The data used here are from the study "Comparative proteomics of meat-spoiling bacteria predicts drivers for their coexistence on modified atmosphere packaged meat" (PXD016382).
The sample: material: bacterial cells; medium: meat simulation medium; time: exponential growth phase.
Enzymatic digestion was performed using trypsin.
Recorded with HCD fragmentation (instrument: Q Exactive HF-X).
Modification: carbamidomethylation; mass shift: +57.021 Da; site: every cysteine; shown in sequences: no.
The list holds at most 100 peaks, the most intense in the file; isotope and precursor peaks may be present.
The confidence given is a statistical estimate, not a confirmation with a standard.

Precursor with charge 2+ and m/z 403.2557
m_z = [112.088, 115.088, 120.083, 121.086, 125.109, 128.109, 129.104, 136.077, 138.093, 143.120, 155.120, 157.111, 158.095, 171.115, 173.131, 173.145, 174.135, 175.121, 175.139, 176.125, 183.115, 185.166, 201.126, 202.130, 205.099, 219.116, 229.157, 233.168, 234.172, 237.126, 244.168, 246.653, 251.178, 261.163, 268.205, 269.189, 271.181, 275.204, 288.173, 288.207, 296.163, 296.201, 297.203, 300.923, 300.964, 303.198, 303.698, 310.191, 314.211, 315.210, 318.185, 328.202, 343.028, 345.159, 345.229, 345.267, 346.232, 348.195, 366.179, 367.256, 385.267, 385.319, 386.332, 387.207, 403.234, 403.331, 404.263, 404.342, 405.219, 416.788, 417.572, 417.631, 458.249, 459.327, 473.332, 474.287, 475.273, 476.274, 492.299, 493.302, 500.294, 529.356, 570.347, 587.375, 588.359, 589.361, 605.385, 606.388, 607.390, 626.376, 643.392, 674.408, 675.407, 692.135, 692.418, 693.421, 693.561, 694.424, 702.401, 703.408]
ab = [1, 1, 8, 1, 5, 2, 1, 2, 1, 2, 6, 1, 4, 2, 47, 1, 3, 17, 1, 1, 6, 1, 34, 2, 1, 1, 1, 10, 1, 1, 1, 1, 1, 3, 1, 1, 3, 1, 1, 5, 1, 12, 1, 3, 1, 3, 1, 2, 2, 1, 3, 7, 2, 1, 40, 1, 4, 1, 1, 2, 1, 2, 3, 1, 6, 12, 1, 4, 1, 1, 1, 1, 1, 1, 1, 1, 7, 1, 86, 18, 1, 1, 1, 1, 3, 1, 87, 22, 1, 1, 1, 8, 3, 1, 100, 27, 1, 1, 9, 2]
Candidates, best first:
- LSLFGLR (very high)
Mods: none
Molecular formula: C38H64N10O9
Calculated mass: 804.4858 Da
Mass error: +13.7 ppm
Cleavages seen: 6 of 6
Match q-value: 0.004
Specificity: one end was not made by the enzyme
Residues the ladder does not order: none
Labelled peaks: imm R-NH3 at 112.088, imm F at 120.083, imm F isotope at 121.086, internal GL-CO at 143.120, y1-H2O+ at 157.111, y1-NH3+ at 158.095, internal GL at 171.115, a2+ at 173.131, a2+ isotope at 174.135, y1+ at 175.121, a2+ 2nd isotope at 175.139, y1+ isotope at 176.125, b2-H2O+ at 183.115, b2+ at 201.126, b2+ isotope at 202.130, internal FG at 205.099, internal LF-CO at 233.168, internal LF-CO isotope at 234.172, y4++ at 246.653, internal LF at 261.163, y2-NH3+ at 271.181, y2+ at 288.207, b3-H2O+ at 296.201, b3-H2O+ isotope at 297.203, y5++ at 303.198, y5++ isotope at 303.698, b3+ at 314.211, internal LFG at 318.185, y3-NH3+ at 328.202, y3+ at 345.229, y3+ isotope at 346.232, internal SLF at 348.195, internal SLFG at 405.219, y4-H2O+ at 474.287, y4-NH3+ at 475.273, y4-NH3+ isotope at 476.274, y4+ at 492.299, y4+ isotope at 493.302, b5-H2O+ at 500.294, y5-NH3+ at 588.359, y5-NH3+ isotope at 589.361, y5+ at 605.385, y5+ isotope at 606.388, y5+ 2nd isotope at 607.390, y6-H2O+ at 674.408, y6-H2O+ isotope at 675.407, y6+ at 692.418, y6+ isotope at 693.421, y6+ 2nd isotope at 694.424